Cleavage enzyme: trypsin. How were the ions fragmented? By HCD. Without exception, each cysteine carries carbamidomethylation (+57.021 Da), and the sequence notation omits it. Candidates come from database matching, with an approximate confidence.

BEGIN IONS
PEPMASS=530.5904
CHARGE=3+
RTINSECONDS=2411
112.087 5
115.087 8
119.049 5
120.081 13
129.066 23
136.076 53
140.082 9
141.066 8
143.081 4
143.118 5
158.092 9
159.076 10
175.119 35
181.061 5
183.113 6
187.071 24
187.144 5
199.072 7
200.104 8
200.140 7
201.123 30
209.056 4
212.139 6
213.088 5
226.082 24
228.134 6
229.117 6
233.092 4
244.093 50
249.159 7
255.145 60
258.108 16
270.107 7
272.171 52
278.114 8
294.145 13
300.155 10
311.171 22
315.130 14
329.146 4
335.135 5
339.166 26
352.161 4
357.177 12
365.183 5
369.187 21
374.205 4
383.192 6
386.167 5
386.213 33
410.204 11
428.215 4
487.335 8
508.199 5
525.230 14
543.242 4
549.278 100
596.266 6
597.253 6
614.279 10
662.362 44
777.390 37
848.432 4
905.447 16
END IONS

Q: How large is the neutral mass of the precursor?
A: Computed: 1588.749 Da. Method: (m/z − 1.00728) × 3.

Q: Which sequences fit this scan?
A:
1. ENIADAAGADLYNPR - very strong, 99%

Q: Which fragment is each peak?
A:
549.278	y_4
255.145	y_2-NH3
136.076	imm. Y
272.171	y_2
244.093	b_2
662.362	y_5
777.390	y_6
175.119	y_1
386.213	y_3
201.123	internal DL-CO
339.166	b_3-H2O
226.082	b_2-H2O
187.071	internal AD
129.066	internal AG
369.187	y_3-NH3
258.108	internal ADA
905.447	y_8
315.130	internal DAAG
525.230	b_5-H2O
357.177	b_3
410.204	b_4-H2O
614.279	b_6
159.076	internal AD-CO
300.155	internal IAD
158.092	y_1-NH3
115.087	internal AA-CO
200.104	internal AAG
278.114	internal YN
200.140	internal NI-CO
596.266	b_6-H2O
229.117	internal DL
228.134	internal NI
597.253	b_6-NH3
112.087	imm. R-NH3
848.432	y_7
428.215	b_4
143.081	internal AA
543.242	b_5
329.146	internal ADAA

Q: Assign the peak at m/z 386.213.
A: The signal at m/z 386.213 corresponds to y_3, namely the last 3 residues (NPR), charge 1+.